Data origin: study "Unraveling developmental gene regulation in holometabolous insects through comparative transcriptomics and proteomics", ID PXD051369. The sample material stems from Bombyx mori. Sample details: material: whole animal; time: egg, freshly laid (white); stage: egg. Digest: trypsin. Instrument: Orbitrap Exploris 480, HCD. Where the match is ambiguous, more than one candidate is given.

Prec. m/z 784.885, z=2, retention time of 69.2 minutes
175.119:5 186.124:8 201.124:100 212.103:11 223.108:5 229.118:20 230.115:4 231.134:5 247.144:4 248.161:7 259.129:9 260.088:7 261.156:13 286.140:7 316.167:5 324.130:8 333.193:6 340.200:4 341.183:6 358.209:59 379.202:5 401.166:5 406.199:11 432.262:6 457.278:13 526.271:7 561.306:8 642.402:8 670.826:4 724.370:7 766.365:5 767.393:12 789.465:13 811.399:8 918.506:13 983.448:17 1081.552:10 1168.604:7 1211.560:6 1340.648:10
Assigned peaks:
261.16	y2 +NK
358.21	y3 +P
457.28	y4 +V
789.47	y6 +FK(+57.02)
918.51	y7 +E
1168.60	y9 +SY
1340.65	y11 +GD
670.83	y11++
229.12	b2 +DI
286.14	b3 +G
401.17	b4 +D
1211.56	b10
340.20	y3-H2O
341.18	y3-NH3
201.12	a2
212.10	internal PN
260.09	internal GDS
333.19	internal FK(+57.02)
432.26	internal FK(+57.02)V
561.31	internal EFK(+57.02)V
Plausible peptides:
1. DIGDSYEFK(+57.02)VPNK (75%)
Observed mass: 1567.755 Da